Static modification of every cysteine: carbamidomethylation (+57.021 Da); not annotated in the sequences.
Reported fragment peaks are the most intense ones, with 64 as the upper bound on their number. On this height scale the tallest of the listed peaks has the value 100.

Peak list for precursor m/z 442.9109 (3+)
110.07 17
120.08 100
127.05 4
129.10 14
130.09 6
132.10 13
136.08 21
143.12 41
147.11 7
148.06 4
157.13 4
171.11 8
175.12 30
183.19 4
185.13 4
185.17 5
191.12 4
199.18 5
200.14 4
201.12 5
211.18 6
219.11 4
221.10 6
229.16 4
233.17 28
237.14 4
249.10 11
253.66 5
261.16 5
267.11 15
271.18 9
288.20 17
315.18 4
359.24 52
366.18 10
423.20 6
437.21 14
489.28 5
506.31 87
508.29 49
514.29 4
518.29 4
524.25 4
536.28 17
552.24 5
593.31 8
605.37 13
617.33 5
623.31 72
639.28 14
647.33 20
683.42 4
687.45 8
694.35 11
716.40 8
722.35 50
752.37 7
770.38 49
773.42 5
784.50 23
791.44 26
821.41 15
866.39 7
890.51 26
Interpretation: GIEHVGEVFALR
P(correct): 0.99
Modifications: none
Elemental formula: C60H95N17O17
Error: +1.3 ppm
Share of listed intensity explained: 64%
Bond coverage: 10 of 11
Observed mass: 1325.711 Da
Order taken from the database: G1-I2
Annotated peaks: 110.07 [H immonium]; 120.08 [F immonium]; 143.12 [a2]; 157.13 [AL-CO internal]; 171.11 [b2]; 175.12 [y1]; 185.13 [AL internal]; 219.11 [b4²⁺]; 237.14 [HV internal]; 249.10 [EH-H2O internal]; 253.66 [y4²⁺]; 267.11 [EH internal]; 271.18 [y2-NH3]; 288.20 [y2]; 359.24 [y3]; 366.18 [EHV internal]; 423.20 [EHVG internal]; 437.21 [b4]; 489.28 [y4-NH3]; 506.31 [y4]; 508.29 [a5]; 514.29 [y9²⁺]; 536.28 [b5]; 593.31 [b6]; 605.37 [y5]; 694.35 [a7]; 722.35 [b7]; 791.44 [y7]; 821.41 [b8]; 890.51 [y8]

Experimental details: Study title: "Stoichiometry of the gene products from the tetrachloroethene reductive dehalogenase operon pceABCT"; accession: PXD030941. Proteolysis: trypsin. Instrument of acquisition: Orbitrap Exploris 480.